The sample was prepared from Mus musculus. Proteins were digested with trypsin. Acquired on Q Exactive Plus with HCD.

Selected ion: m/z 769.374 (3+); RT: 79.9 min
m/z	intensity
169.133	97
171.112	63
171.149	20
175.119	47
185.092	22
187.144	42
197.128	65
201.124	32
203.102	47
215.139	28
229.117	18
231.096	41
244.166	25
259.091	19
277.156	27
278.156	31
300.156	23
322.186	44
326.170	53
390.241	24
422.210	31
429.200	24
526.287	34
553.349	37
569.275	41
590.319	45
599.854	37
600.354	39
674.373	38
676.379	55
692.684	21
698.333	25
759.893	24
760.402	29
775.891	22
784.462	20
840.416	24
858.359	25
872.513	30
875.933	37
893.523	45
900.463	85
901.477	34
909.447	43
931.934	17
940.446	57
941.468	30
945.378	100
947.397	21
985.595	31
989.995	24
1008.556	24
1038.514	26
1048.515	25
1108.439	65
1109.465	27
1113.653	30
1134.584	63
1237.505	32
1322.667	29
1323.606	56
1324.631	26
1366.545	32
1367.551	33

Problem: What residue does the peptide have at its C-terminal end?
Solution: That is lysine (K).

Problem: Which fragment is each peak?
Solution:
- 674.373: y6
- 900.463: y8
- 1134.584: y10
- 1322.667: y12
- 775.891: y14²⁺
- 840.416: y15²⁺
- 875.933: y16²⁺
- 940.446: y17²⁺
- 989.995: y18²⁺
- 1038.514: y19²⁺
- 231.096: b2
- 931.934: y17-NH3²⁺
- 203.102: a2
- 300.156: a3
- 326.170: int EPV
- 429.200: int VEAE

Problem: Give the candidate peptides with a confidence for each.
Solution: TEPVEAEVESTPHPQ[Deamidated]PLSTEK
Certainty: very likely

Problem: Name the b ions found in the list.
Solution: b2.

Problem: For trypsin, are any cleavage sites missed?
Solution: None were missed.

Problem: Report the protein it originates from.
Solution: Band 4.1-like protein 3 (Epb41l3, Q9WV92), residues 669 to 689.